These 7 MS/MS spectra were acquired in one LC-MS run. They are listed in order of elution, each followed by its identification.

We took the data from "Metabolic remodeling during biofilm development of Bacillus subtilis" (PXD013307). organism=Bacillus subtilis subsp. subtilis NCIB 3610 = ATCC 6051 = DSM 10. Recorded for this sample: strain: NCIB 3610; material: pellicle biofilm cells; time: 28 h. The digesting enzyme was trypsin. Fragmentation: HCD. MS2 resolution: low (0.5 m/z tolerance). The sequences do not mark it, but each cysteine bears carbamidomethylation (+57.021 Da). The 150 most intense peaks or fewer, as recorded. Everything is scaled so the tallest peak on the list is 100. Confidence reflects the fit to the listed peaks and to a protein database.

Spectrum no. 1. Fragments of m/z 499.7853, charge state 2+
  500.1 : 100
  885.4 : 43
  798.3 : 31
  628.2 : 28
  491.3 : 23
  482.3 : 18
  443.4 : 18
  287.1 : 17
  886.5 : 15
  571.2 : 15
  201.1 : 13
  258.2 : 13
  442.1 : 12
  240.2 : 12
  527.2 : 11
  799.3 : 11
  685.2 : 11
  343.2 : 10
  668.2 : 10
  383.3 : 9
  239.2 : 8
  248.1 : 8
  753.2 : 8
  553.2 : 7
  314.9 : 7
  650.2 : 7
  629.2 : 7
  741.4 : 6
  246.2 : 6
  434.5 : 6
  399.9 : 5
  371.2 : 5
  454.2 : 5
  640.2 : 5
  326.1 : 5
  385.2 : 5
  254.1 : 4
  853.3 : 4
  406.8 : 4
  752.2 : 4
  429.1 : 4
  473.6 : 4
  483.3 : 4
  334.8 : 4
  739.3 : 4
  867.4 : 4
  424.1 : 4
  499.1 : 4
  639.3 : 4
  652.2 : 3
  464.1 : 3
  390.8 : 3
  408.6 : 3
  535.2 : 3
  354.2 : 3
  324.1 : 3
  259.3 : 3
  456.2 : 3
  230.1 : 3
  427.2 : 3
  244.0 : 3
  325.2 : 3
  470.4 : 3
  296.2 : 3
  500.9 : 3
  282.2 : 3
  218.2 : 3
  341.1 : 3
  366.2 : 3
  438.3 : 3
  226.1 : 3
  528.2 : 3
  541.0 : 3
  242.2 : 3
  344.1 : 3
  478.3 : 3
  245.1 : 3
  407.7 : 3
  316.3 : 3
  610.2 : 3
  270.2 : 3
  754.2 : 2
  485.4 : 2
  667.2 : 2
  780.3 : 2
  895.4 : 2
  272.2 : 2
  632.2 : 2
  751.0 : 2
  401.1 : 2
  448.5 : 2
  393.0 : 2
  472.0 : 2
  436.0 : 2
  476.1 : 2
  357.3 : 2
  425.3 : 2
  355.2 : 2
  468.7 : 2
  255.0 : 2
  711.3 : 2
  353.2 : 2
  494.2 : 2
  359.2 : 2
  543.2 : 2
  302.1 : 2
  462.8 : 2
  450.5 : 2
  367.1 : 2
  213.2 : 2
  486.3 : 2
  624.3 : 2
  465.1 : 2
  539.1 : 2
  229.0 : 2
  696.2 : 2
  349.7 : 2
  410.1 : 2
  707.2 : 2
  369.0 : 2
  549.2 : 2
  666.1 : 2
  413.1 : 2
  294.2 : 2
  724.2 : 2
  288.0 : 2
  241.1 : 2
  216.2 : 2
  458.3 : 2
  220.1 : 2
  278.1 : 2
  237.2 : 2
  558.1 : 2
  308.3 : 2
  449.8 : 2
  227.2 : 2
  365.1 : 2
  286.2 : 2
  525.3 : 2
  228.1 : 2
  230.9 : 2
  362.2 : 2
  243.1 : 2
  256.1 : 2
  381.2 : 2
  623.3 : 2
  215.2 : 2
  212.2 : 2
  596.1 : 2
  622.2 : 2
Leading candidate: ISGLTGSHVK
Match confidence: 99%
Competing matches: none close
Species: Bacillus subtilis
Assignments:
201.1,b2
230.1,a3
240.2,b3-H2O
246.2,y2
258.2,b3
314.9,y6^2
343.2,a4
371.2,b4
383.3,y3
399.9,y8^2
443.4,y9^2
454.2,b5-H2O
527.2,y5
528.2,y5 M+1
628.2,y6
629.2,y6 M+1
741.4,y7
753.2,b8
754.2,b8 M+1
798.3,y8
799.3,y8 M+1
867.4,y9-H2O
885.4,y9
886.5,y9 M+1

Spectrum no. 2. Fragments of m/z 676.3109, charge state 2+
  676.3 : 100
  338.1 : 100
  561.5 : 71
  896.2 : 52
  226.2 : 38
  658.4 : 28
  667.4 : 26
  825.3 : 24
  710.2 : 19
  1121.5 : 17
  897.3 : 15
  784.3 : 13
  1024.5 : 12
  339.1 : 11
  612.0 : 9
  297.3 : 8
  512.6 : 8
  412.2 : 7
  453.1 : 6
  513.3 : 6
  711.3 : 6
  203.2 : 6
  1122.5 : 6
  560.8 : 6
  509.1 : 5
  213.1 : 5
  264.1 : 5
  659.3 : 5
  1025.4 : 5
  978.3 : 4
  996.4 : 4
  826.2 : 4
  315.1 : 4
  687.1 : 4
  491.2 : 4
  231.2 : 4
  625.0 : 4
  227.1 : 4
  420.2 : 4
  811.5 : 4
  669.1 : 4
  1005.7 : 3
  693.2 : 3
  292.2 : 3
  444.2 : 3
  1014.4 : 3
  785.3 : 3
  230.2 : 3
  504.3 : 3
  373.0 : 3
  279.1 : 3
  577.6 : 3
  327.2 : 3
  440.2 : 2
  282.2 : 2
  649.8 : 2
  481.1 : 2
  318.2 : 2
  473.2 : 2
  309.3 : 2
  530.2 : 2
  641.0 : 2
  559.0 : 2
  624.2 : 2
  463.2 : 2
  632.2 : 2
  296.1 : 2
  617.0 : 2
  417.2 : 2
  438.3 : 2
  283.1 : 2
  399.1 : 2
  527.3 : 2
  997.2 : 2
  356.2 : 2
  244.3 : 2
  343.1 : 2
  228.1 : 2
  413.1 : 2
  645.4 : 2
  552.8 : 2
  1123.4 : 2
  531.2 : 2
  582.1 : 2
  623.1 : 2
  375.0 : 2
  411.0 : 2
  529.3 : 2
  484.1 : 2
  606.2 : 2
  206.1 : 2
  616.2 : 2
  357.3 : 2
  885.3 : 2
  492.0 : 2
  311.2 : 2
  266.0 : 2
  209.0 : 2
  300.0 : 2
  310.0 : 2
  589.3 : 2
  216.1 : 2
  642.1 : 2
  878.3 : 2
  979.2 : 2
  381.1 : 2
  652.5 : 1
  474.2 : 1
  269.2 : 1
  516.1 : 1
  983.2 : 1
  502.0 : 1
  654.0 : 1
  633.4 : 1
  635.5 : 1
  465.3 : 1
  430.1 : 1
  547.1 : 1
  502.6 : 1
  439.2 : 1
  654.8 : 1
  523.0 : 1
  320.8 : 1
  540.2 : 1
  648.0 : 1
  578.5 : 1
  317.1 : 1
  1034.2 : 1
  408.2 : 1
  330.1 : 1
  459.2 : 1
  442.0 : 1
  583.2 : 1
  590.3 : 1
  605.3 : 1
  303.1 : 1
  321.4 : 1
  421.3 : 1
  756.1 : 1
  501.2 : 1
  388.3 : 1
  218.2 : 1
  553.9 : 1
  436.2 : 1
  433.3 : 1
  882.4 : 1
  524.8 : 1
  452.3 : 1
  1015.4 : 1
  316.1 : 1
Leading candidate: DEQGIIQDDYR
Match confidence: 90%
Competing matches: none close
Species: Bacillus subtilis
Assignments:
338.1,y2
373.0,b3
412.2,b4-H2O
453.1,y3
667.4,precursor-H2O^2
784.3,b7
785.3,b7 M+1
996.4,b9-H2O
997.2,b9-H2O M+1
1014.4,b9
1015.4,b9 M+1

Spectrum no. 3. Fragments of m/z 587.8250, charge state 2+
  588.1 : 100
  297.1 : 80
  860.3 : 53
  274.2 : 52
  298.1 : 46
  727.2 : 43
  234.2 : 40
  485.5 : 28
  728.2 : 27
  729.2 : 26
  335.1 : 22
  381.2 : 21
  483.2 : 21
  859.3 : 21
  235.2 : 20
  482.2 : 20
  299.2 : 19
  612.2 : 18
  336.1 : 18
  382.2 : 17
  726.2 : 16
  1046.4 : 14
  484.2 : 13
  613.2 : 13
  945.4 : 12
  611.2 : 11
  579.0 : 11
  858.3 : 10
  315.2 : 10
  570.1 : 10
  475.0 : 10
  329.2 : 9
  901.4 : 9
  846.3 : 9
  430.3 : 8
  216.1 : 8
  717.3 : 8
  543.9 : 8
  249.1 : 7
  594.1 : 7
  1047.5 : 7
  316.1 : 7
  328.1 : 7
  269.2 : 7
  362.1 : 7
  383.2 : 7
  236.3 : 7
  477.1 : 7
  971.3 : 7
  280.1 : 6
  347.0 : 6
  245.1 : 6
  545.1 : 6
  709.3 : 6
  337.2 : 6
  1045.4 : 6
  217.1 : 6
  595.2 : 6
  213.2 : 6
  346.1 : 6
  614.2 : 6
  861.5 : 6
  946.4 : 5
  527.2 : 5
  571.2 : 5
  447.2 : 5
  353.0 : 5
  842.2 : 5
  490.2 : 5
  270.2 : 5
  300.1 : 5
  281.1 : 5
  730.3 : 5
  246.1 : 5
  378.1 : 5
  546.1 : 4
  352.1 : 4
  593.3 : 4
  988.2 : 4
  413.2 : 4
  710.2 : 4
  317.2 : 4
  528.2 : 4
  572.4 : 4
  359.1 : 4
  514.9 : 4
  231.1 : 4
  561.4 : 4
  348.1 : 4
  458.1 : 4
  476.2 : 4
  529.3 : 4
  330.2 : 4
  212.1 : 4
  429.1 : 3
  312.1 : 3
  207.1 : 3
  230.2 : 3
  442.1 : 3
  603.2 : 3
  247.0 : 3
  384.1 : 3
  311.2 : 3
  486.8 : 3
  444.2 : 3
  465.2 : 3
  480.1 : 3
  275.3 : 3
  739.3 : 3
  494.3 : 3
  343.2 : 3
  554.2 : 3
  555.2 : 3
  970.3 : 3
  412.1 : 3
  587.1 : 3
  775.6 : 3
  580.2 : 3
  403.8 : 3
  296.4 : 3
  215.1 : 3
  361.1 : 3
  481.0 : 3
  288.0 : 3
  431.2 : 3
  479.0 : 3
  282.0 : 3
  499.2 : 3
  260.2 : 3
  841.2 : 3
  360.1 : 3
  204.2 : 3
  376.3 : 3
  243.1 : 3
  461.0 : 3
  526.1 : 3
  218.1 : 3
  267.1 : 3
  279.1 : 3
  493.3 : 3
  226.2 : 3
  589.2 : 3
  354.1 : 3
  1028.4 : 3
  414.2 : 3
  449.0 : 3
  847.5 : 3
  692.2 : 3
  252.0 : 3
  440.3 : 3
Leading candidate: KTVENITDVR
Match confidence: 90%
Competing matches: none close
Species: Bacillus subtilis
Assignments:
212.1,b2-H2O
230.2,b2
274.2,y2
311.2,b3-H2O
312.1,b3-NH3
329.2,b3
430.3,a4
458.1,b4
490.2,y4
554.2,b5-H2O
579.0,precursor-H2O^2
717.3,y6
846.3,y7
901.4,b8
945.4,y8
946.4,y8 M+1
1046.4,y9
1047.5,y9 M+1

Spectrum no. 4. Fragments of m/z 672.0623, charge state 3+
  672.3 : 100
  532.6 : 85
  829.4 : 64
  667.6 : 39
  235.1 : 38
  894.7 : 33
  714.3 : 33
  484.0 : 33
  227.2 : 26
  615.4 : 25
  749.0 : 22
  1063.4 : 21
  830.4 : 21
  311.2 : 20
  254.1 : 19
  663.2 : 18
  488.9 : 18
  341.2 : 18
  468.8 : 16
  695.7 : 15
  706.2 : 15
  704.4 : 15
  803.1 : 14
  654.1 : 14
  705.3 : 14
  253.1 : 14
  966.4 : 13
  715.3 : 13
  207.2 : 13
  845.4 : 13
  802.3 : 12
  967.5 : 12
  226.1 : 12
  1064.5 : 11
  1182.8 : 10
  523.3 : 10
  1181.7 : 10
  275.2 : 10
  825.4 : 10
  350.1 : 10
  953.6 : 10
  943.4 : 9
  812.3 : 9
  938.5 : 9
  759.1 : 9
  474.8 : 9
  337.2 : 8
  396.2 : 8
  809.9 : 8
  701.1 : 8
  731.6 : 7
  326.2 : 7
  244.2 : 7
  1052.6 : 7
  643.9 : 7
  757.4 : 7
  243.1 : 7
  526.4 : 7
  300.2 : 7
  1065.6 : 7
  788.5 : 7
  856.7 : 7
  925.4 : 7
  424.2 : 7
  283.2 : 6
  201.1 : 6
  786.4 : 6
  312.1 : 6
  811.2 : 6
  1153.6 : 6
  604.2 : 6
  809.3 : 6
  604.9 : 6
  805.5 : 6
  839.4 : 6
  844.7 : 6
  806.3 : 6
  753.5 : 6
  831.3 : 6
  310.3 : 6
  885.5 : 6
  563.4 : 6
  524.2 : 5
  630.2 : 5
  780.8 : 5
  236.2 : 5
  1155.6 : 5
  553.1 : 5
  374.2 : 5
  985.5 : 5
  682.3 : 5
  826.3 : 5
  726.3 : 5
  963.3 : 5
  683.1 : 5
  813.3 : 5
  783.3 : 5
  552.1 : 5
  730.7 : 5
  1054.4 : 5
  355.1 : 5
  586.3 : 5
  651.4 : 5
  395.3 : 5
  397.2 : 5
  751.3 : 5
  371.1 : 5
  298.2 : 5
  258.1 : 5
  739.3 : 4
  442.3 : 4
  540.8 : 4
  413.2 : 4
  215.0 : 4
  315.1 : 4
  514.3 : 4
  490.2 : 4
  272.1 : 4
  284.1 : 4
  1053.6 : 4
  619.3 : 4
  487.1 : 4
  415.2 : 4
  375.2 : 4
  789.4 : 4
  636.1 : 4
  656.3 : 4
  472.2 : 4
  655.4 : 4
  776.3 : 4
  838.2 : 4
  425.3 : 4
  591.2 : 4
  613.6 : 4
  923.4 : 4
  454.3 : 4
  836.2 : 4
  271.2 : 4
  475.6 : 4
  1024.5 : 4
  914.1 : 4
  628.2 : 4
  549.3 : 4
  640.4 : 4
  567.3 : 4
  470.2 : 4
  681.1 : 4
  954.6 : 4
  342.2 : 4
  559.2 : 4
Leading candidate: LIVATGSSPHILPIPGADKK
Match confidence: 90%
Competing matches: none close
Species: Bacillus subtilis
Assignments:
227.2,b2
275.2,y2
326.2,b3
526.4,y10^2
615.4,y6
749.0,b15^2
759.1,y15^2
809.9,y16^2
825.4,y8
826.3,y8 M+1
845.4,y17^2
894.7,y18^2
938.5,y9

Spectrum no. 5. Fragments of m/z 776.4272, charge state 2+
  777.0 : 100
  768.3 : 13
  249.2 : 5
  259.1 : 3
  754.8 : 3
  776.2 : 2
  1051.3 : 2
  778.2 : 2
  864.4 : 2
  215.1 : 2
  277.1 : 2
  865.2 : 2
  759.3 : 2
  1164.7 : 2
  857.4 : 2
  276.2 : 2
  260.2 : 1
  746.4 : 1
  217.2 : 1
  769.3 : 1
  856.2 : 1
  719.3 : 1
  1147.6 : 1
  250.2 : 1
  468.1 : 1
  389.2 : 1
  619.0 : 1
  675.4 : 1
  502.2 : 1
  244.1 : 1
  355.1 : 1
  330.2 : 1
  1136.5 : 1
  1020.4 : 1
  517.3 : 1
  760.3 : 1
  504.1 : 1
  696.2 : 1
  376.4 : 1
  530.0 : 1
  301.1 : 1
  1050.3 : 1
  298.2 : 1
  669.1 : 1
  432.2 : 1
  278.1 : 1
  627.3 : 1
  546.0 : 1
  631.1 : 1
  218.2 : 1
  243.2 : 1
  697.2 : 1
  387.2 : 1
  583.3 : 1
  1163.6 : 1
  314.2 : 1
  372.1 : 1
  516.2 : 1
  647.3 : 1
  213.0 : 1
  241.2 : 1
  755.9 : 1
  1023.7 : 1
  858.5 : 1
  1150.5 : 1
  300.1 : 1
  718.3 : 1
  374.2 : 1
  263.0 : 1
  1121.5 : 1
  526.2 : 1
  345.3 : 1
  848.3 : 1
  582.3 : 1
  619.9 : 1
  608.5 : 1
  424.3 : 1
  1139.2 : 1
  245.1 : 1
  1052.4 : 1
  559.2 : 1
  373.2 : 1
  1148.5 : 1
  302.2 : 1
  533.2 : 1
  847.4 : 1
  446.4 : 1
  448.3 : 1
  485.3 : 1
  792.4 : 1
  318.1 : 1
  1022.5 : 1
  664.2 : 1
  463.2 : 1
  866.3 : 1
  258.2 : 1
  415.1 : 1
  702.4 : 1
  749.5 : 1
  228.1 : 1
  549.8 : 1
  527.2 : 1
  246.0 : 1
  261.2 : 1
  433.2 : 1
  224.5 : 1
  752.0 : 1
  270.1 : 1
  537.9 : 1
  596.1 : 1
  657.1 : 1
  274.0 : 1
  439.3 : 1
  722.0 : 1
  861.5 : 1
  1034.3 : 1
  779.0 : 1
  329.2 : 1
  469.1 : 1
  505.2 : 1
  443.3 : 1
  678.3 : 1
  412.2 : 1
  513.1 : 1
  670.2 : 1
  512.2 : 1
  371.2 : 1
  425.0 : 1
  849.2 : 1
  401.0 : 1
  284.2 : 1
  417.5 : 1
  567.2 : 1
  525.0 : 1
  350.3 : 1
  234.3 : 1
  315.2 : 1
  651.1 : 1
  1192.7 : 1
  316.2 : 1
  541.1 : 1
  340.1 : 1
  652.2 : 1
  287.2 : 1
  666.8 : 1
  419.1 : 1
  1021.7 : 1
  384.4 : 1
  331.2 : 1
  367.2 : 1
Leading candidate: RFGATYPAWLITR
Match confidence: 99%
Competing matches: none close
Species: Bacillus subtilis
Assignments:
259.1,y2-NH3
287.2,b2-NH3
389.2,y3
415.1,b4-NH3
432.2,b4
502.2,y4
516.2,b5-NH3
533.2,b5
696.2,b6
759.3,y6
760.3,y6 M+1
768.3,precursor-NH3^2
847.4,b8-NH3
856.2,y7
864.4,b8
1163.6,b10

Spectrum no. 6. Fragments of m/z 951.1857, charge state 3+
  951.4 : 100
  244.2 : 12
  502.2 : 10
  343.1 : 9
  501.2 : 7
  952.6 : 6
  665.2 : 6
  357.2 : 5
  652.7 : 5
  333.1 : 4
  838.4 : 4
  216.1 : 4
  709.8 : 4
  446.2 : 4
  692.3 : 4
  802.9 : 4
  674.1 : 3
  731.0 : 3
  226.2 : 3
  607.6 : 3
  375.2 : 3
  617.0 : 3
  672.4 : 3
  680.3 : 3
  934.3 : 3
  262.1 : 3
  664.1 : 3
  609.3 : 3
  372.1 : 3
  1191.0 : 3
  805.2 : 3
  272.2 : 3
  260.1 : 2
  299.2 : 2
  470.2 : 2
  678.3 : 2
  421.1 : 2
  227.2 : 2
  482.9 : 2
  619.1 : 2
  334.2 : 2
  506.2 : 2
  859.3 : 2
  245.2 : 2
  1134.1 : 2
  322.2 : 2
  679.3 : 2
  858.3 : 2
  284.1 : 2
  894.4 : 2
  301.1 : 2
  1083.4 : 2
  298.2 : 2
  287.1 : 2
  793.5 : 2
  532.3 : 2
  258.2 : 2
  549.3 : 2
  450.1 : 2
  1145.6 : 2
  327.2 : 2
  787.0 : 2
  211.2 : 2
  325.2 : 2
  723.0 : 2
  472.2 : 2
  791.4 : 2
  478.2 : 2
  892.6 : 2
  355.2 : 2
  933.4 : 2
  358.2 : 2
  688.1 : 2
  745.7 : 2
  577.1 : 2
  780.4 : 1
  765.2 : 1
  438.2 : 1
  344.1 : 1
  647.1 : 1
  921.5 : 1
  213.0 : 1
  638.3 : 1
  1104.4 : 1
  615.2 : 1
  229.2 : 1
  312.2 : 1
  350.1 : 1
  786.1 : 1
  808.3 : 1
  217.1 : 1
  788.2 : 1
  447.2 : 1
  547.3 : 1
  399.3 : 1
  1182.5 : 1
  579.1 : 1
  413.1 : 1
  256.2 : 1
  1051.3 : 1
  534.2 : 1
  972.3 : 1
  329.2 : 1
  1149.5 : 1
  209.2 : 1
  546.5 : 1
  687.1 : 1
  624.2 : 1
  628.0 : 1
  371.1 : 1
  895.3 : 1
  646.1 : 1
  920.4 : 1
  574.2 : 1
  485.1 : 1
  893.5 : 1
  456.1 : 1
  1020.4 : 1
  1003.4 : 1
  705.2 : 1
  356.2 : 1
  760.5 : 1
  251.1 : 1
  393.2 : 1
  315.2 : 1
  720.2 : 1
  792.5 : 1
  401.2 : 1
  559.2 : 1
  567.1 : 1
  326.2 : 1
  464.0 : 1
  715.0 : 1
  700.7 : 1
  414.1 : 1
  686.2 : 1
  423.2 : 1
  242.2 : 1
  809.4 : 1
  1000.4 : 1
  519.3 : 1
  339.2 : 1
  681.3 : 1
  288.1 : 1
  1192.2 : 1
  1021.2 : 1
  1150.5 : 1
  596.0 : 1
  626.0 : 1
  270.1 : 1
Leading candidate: NEVENTGVAHIVQPLTEQTLAHLPLK
Match confidence: 99%
Competing matches: none close
Species: Bacillus subtilis
Assignments:
216.1,a2
244.2,b2
260.1,y2
343.1,b3
357.2,y3
358.2,y3 M+1
472.2,b4
502.2,y9-H2O^2 or y9-NH3^2
731.0,y13^2
791.4,y7
892.6,y8
1083.4,y20^2
1149.5,y10
1150.5,y10 M+1

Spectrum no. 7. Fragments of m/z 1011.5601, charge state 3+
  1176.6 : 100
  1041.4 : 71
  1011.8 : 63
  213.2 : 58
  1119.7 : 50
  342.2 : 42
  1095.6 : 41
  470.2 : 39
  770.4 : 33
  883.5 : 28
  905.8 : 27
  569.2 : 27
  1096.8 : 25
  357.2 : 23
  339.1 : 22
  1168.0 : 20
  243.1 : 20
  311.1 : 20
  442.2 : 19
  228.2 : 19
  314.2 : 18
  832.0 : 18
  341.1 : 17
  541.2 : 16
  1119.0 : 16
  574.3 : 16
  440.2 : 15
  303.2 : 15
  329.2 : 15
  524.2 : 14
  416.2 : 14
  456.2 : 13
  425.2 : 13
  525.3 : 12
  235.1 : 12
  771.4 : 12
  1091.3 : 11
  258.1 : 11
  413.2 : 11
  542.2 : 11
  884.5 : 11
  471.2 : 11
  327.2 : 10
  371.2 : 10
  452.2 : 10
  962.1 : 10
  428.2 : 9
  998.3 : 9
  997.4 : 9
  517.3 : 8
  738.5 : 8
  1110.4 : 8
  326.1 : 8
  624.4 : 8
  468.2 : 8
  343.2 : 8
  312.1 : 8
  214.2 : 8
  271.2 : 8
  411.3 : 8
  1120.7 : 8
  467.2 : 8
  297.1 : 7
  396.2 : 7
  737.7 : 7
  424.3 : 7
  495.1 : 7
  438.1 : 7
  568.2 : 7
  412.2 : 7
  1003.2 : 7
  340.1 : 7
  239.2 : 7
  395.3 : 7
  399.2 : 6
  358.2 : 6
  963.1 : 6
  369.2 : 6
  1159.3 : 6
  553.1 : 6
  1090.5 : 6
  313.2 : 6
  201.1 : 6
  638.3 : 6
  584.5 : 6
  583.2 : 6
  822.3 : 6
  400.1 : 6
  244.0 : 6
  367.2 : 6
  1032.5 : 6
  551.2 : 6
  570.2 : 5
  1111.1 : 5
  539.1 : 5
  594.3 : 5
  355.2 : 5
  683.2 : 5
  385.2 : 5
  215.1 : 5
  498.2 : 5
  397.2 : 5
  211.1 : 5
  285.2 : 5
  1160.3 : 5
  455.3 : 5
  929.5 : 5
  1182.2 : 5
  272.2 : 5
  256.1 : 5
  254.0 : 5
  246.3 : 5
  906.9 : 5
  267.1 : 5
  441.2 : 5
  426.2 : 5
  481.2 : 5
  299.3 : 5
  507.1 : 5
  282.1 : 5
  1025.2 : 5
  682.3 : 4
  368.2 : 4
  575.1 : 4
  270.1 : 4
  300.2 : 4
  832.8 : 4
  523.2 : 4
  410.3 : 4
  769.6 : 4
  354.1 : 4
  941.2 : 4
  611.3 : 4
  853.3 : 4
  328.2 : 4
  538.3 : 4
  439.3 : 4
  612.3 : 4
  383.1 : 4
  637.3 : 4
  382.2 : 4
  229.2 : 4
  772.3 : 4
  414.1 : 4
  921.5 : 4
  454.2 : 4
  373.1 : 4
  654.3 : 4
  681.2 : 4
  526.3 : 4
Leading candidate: VLEAGVLNGVSAIFGMHNKPDLPVGTIGVK
Match confidence: 99%
Competing matches: none close
Species: Bacillus subtilis
Assignments:
213.2,b2
303.2,y3
314.2,a3
342.2,b3
413.2,b4
414.1,b4 M+1
416.2,y4
442.2,a5 or y9^2
452.2,b5-H2O
470.2,b5
471.2,b5 M+1
517.3,y5
541.2,a6
569.2,b6
570.2,b6 M+1
574.3,y6
575.1,y6 M+1
682.3,b7
770.4,y8
771.4,y8 M+1
832.0,y16^2
853.3,b9
883.5,y9
884.5,y9 M+1
905.8,y17^2 or b18^2
962.1,y18^2
997.4,y19^2
1041.4,y20^2
1095.6,y11
1096.8,y11 M+1
1119.0,y22^2